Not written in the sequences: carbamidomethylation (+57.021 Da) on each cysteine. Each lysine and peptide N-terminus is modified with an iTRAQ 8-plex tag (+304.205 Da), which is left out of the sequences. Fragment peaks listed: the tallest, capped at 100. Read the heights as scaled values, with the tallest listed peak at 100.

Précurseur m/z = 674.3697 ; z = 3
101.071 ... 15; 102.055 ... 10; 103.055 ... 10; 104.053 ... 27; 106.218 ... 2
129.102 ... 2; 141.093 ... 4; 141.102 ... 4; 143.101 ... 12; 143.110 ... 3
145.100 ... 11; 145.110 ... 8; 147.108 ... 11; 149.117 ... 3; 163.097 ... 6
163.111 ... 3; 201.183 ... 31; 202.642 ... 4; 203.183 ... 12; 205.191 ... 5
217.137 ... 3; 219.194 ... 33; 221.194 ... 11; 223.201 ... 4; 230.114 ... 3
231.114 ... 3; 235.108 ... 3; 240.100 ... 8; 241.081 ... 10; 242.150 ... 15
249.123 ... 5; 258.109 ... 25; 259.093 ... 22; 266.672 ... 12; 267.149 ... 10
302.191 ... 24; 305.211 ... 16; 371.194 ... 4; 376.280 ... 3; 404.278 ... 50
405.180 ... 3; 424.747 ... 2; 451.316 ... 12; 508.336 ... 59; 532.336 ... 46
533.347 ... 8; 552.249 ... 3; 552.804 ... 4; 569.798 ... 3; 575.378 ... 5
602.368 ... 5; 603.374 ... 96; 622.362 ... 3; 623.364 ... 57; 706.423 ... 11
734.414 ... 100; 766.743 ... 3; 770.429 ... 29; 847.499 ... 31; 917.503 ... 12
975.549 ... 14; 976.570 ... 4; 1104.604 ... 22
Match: VQAMIQEFFN[Deamidated]GK (99%)
Modified residues: deamidation on N10; Chemical formula: C78[13C]14H145N21[15N]2O25S; Monoisotopic mass: 2020.0913 Da; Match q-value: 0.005; Neutral mass: 2020.087 Da; Order taken from the database: none
Fragment assignments:
imm Q	101.071
imm E	102.055
imm M	104.053
internal-QE-CO	230.114
internal-IQ	242.150
internal-QE	258.109
intact tag	305.211
internal-IQE	371.194
a1	376.280
b1	404.278
y1	451.316
y2	508.336
b2	532.336
a3	575.378
b3	603.374
y3	623.364
a4	706.423
b4	734.414
y4	770.429
b5	847.499
y5	917.503
b6	975.549
b7	1104.604

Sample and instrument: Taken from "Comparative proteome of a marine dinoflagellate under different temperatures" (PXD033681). Taxon: Prorocentrum donghaiense. Recorded for this sample: material: cells; medium: K medium in filtered seawater (30 psu); itraq mix: 19, 22, 25 and 28 °C, two biological replicates each. Protease: trypsin. Acquisition: HCD on Q Exactive.